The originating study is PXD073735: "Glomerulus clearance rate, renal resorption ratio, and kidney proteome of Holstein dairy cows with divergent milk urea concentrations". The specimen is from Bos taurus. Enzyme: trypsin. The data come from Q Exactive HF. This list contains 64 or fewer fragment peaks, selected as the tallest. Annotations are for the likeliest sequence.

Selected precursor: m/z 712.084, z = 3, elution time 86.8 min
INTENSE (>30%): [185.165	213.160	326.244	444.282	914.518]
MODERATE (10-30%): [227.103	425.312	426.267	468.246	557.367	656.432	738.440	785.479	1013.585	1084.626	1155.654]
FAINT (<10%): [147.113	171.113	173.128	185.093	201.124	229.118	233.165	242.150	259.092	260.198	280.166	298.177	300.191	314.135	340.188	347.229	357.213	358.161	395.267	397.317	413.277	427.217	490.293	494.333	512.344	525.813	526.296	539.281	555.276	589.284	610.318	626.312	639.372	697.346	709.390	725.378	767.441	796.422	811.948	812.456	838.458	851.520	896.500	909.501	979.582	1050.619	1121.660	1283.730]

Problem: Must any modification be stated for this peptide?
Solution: No.

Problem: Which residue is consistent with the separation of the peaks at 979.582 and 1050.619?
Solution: Gap 71.037: alanine (A), residue mass 71.037.

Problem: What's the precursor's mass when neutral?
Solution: The value is 2133.230 Da, the product of (m/z − 1.00728) and 3.

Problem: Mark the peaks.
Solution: 147.113: y1 | 260.198: y2 | 347.229: y3 | 444.282: y4 | 557.367: y5 | 656.432: y6 | 785.479: y7 | 914.518: y8 | 1013.585: y9 | 1084.626: y10 | 1155.654: y11 | 1283.730: y12 | 811.948: y15^2 | 213.160: b2 | 326.244: b3 | 425.312: b4 | 512.344: b5 | 738.440: b7 | 851.520: b8 | 979.582: b9 | 1050.619: b10 | 1121.660: b11 | 426.267: y4-18 | 896.500: y8-18 | 494.333: b5-18 | 185.165: a2 | 397.317: a4 | 171.113: internal-AV | 173.128: internal-SL-28 | 185.093: internal-SP | 201.124: internal-SL | 227.103: internal-PE | 229.118: internal-VE | 242.150: internal-LQ | 259.092: internal-EE | 280.166: internal-LPS-18 | 298.177: internal-LPS | 300.191: internal-LVS | 314.135: internal-SPE | 340.188: internal-PEL | 358.161: internal-VEE | 413.277: internal-LLVS | 427.217: internal-SPEL | 468.246: internal-PELQ | 539.281: internal-PELQA | 610.318: internal-PELQAA | 812.456: y15^2 iso1

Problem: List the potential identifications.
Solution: VLLVSPELQAAVEEVLPSLK
Confidence: confident, 99%

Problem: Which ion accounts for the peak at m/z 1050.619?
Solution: The peak at m/z 1050.619 is the ion b10, which here means the first 10 residues (VLLVSPELQA), charge 1+.

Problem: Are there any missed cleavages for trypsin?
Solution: No site was missed.

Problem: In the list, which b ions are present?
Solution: b2, b3, b4, b5, b7, b8, b9, b10 and b11.